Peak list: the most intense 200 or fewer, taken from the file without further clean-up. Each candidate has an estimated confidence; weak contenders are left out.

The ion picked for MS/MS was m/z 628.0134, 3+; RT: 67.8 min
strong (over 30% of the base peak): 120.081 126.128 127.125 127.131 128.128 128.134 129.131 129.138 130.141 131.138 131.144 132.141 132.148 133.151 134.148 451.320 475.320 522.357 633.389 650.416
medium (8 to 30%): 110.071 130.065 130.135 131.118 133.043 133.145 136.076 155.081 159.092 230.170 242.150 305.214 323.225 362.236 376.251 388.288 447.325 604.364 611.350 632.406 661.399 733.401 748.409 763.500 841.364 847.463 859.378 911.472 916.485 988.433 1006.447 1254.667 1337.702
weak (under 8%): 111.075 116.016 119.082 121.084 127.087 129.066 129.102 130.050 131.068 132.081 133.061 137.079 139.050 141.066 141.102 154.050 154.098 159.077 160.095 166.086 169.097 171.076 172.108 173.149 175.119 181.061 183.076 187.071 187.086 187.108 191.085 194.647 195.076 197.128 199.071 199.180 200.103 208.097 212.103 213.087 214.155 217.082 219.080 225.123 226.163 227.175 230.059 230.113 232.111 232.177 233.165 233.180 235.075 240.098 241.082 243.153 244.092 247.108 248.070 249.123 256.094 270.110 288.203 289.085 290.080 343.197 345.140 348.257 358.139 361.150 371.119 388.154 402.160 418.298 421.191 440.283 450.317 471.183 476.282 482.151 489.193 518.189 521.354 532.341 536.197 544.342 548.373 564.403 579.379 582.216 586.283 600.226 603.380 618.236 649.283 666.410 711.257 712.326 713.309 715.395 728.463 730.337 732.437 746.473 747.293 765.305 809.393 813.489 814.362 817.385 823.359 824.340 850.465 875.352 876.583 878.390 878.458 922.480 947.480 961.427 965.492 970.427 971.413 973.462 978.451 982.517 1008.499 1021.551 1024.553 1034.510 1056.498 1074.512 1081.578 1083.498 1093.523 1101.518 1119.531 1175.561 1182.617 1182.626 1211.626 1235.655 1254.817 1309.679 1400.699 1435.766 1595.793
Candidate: LQTQDGSEFLLQAK[+304.2071] (0.99)
Molecular formula: C77[13C]7H137N19[15N]2O27
Calculated mass: 1881.0168 Da
Precursor mass error: +0.8 ppm
Matched intensity: 64%
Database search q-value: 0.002
Precursor neutral mass: 1881.018 Da
Order taken from the database: L1-Q2, Q4-D5, G6-S7
Fragment assignments: 120.081 [imm(F)], 121.084 [imm(F) isotope], 126.128 [tag reporter], 127.125 [tag reporter], 127.131 [tag reporter], 128.128 [tag reporter], 128.134 [tag reporter], 129.131 [tag reporter], 129.138 [tag reporter], 130.135 [tag reporter], 130.141 [tag reporter], 131.138 [tag reporter], 131.144 [tag reporter], 132.141 [tag reporter], 132.148 [tag reporter], 133.145 [tag reporter], 133.151 [tag reporter], 134.148 [tag reporter], 172.108 [int(QA-CO)], 199.071 [int(SE-H2O)], 199.180 [int(LL-CO)], 200.103 [int(QA)], 212.103 [int(QT-H2O)], 214.155 [a2+], 217.082 [int(SE)], 225.123 [b2-NH3+], 226.163 [y1++], 227.175 [int(LL)], 230.113 [int(QT)], 242.150 [b2+], 243.153 [b2+ isotope], 244.092 [int(QD)], 305.214 [cleaved tag], 343.197 [b3+], 345.140 [int(TQD)], 402.160 [int(TQDG)], 451.320 [y1+], 522.357 [y2+], 586.283 [b5+], 632.406 [y3-H2O+], 633.389 [y3-NH3+], 650.416 [y3+], 712.326 [b7-H2O+], 713.309 [b7-NH3+], 730.337 [b7+], 746.473 [y4-NH3+], 763.500 [y4+], 841.364 [b8-H2O+], 859.378 [b8+], 876.583 [y5+], 978.451 [a9+], 988.433 [b9-H2O+], 1006.447 [b9+], 1101.518 [b10-H2O+], 1119.531 [b10+]

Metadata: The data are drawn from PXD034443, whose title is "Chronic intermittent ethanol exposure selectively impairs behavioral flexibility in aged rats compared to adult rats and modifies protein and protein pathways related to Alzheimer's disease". Sampled organism(s): Rattus norvegicus. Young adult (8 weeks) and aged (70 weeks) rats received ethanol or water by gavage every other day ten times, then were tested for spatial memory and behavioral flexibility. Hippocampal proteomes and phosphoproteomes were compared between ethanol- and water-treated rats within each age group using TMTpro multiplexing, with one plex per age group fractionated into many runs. Sample details: material: hippocampus; time: young adult (8 weeks old at start); tmt mix: ethanol gavage and water gavage rats; fraction: 19. Proteolytic enzyme: trypsin. Instrument used: Q Exactive HF.